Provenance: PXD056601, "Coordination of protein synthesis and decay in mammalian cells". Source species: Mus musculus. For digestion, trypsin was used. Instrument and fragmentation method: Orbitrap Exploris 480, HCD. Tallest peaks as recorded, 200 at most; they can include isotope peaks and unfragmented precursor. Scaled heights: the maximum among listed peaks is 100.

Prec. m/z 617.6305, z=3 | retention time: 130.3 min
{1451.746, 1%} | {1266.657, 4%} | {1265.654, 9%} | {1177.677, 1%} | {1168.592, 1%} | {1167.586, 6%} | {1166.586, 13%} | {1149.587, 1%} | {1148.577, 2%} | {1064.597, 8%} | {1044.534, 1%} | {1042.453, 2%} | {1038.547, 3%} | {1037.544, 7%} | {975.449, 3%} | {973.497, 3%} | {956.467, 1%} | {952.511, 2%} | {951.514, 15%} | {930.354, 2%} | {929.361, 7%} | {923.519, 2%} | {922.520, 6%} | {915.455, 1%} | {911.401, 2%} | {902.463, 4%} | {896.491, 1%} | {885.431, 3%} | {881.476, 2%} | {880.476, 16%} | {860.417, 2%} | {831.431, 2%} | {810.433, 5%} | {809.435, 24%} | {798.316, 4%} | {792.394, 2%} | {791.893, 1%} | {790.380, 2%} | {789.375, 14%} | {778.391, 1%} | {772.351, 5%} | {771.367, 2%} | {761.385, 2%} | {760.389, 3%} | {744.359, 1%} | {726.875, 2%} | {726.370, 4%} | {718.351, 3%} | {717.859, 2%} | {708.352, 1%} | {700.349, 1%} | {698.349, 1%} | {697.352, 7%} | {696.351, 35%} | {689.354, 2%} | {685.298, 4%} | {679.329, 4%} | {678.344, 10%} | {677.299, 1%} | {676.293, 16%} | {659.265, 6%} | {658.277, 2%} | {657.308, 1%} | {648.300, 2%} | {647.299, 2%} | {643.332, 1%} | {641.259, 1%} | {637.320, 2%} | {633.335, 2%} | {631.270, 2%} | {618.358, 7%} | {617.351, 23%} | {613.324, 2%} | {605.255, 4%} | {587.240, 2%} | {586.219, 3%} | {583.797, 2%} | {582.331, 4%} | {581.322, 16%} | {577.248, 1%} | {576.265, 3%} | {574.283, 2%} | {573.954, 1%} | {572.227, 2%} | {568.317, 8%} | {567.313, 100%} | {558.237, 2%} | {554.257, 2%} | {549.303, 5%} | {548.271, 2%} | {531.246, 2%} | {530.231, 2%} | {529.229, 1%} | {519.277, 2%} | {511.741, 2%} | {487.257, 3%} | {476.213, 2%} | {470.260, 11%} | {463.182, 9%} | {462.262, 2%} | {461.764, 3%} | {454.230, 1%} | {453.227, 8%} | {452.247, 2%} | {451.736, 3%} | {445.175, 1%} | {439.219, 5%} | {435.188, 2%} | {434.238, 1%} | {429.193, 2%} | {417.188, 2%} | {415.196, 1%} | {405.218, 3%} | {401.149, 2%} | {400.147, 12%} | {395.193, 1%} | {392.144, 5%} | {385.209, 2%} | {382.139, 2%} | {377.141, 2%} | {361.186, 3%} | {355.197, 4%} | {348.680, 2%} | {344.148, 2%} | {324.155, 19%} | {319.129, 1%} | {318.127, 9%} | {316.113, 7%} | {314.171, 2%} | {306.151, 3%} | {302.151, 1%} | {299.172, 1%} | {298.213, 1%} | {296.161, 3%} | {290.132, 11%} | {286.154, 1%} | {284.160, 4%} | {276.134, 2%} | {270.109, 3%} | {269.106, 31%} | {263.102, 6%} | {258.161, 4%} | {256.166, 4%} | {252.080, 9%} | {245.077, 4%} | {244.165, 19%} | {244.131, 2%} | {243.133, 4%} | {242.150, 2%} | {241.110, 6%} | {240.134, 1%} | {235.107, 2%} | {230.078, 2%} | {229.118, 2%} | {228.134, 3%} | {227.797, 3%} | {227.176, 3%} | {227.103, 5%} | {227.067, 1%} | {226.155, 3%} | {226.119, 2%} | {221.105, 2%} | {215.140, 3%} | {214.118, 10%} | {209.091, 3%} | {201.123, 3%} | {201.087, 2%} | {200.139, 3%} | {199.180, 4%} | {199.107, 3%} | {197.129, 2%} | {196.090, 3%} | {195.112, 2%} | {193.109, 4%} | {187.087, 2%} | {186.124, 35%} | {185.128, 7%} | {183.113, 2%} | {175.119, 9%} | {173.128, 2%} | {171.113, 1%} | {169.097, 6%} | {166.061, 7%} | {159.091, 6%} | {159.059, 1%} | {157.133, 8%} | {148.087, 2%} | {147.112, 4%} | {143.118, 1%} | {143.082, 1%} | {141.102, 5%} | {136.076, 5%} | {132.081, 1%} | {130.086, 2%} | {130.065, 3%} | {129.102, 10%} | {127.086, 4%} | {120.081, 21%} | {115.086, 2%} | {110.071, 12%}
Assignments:
  175.119 y1
  453.227 y3
  581.322 y4
  696.351 y5
  348.680 y5^2
  809.435 y6
  405.218 y6^2
  922.520 y7
  461.764 y7^2
  1037.544 y8
  519.277 y8^2
  1166.586 y9
  583.797 y9^2
  1265.654 y10
  633.335 y10^2
  1451.746 y11
  726.370 y11^2
  791.893 y12^2
  860.417 y13^2
  269.106 b2
  400.147 b3
  586.219 b4
  685.298 b5
  929.361 b7
  1042.453 b8
  678.344 y5-H2O
  679.329 y5-NH3
  1148.577 y9-H2O
  717.859 y11-NH3^2
  382.139 b3-H2O
  241.110 a2
  344.148 internal VED
  415.196 internal WVE
  554.257 internal HMWV
  110.071 imm. H
  120.081 imm. F
  159.091 imm. W
  270.109 b2 13C
  401.149 b3 13C
  454.230 y3 13C
  462.262 y7^2 13C
  582.331 y4 13C
  697.352 y5 13C
  698.349 y5 13C2
  726.875 y11^2 13C
  792.394 y12^2 13C
  810.433 y6 13C
  923.519 y7 13C
  1038.547 y8 13C
  1149.587 y9-H2O 13C
  1167.586 y9 13C
  1168.592 y9 13C2
  1266.657 y10 13C
Match: MHMWVEDLLDKFMR (prob. 99%)
Modifications: none; Molecular formula: C83H127N21O21S3; Precursor error: +1.0 ppm; Matched intensity: 32%; Bonds covered: 12 of 13; Observed mass: 1849.870 Da
Probably mixed in: NVFDEAILAALEPPEPK (3+), giving y1 147.112, b2 214.118, y2 244.165, b3 361.186, y4 470.260, b4 476.213, y5 567.313, b5 605.255, b6 676.293, b7 789.375, y8 880.476, b8 902.463, y9 951.514, b9 973.497, b10 1044.534, y10 1064.597, y11 1177.677